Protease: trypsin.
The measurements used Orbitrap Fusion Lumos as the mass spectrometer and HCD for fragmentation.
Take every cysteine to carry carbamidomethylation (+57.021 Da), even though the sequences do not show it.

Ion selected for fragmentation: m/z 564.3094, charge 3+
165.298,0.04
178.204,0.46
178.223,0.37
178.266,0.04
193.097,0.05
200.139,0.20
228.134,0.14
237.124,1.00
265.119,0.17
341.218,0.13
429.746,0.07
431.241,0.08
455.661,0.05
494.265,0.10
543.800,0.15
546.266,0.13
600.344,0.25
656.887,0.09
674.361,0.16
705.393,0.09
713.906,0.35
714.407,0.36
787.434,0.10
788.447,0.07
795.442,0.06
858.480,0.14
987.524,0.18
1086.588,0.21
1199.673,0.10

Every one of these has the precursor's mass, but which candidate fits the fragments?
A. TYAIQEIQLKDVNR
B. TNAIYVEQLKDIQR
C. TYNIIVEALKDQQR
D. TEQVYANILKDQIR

(C)
Ion matches (b and y): 3 for A, 1 for B, 16 for C and 1 for D.

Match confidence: firm, 99%
Marked peaks:
200.139: internal NI-CO
228.134: internal NI
237.124: a2
265.119: b2
341.218: internal NII
429.746: y7++
431.241: y3
494.265: y8++
543.800: y9++
546.266: y4
600.344: y10++
656.887: y11++
674.361: y5
705.393: y12-NH3++
713.906: y12++
714.407: y12++ M+1
787.434: y6
795.442: y13++
858.480: y7
987.524: y8
1086.588: y9
1199.673: y10